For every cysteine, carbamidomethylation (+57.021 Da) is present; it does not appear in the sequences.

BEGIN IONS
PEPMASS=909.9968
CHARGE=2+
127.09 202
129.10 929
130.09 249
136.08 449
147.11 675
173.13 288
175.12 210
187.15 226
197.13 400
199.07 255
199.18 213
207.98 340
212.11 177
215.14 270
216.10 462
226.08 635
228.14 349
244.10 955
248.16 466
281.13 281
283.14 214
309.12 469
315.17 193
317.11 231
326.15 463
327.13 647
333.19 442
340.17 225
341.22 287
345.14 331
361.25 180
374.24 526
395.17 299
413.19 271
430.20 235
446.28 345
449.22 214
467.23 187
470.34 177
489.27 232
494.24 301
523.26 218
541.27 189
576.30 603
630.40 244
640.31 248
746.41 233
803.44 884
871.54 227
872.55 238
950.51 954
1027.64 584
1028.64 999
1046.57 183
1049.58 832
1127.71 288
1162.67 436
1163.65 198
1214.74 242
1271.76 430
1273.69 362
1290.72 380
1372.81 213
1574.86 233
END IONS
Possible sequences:
- (ac)-KGN(deam)SVQIVFGGLSDNIK (prob. 0.90)
- K(ac)GN(deam)SVQIVFGGLSDNIK (prob. 0.05)
The peaks do not settle the modification site.
Mods: acetylation on the N-terminus and deamidation on N3
Calculated monoisotopic mass: 1817.9523 Da
Bond coverage: 12 of 16
Precursor neutral mass: 1817.979 Da
Annotated peaks (first sequence): y1-18 at 129.10, y1-17 at 130.09, y1 at 147.11, b2 at 228.14, a3 at 315.17, SDN internal at 317.11, VQI internal at 341.22, y3 at 374.24, b4 at 430.20, y4 at 489.27, y5 at 576.30, b6-17 at 640.31, y7 at 746.41, y8 at 803.44, y9 at 950.51, y10 at 1049.58, y11 at 1162.67, y12-17 at 1273.69, y12 at 1290.72

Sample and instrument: Sample source (organism): Borreliella burgdorferi. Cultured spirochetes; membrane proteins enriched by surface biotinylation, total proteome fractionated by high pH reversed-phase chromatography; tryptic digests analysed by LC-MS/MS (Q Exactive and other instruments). The sample: strain: B31; time: stationary phase; method: Q Exactive.